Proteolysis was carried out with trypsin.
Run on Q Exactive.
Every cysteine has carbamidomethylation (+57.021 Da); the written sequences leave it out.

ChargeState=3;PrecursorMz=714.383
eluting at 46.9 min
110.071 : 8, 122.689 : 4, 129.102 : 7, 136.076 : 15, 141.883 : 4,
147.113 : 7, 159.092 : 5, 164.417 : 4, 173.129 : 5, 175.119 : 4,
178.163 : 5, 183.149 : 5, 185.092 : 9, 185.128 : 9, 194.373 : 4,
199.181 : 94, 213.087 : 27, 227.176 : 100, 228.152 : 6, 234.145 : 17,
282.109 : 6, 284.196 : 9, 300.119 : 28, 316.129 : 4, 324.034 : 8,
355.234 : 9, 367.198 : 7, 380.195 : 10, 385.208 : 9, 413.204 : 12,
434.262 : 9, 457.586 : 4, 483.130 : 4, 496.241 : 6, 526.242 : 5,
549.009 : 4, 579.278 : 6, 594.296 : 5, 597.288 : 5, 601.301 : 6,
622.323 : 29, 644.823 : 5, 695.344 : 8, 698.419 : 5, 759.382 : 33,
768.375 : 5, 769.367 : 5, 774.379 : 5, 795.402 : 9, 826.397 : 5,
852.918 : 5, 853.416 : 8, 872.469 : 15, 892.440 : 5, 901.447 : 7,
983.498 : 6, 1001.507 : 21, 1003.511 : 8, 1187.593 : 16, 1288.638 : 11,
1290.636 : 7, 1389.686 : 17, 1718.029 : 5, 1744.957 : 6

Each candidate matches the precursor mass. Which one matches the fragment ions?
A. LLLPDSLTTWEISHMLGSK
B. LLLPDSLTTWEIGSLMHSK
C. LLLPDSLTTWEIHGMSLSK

Option: C; peptide: LLLPDSLTTWEIHGMSLSK.

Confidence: high
What each peak is:
y1: 147.113
y2: 234.145
y4: 434.262
y6: 622.323
y7: 759.382
y7(2+): 380.195
y8: 872.469
y9: 1001.507
y10: 1187.593
y10(2+): 594.296
y11: 1288.638
y11(2+): 644.823
y12: 1389.686
y12(2+): 695.344
y14(2+): 795.402
y15(2+): 852.918
y16(2+): 901.447
y16(3+): 601.301
b2: 227.176
y1-H2O: 129.102
y9-H2O: 983.498
y16-H2O(2+): 892.440
a2: 199.181
internal PD-CO: 185.092
internal PD: 213.087
internal PDS-H2O: 282.109
internal PDS: 300.119
internal WE: 316.129
internal LPDS: 413.204
Imm-H: 110.071
Imm-W: 159.092
y15(2+) 13C: 853.416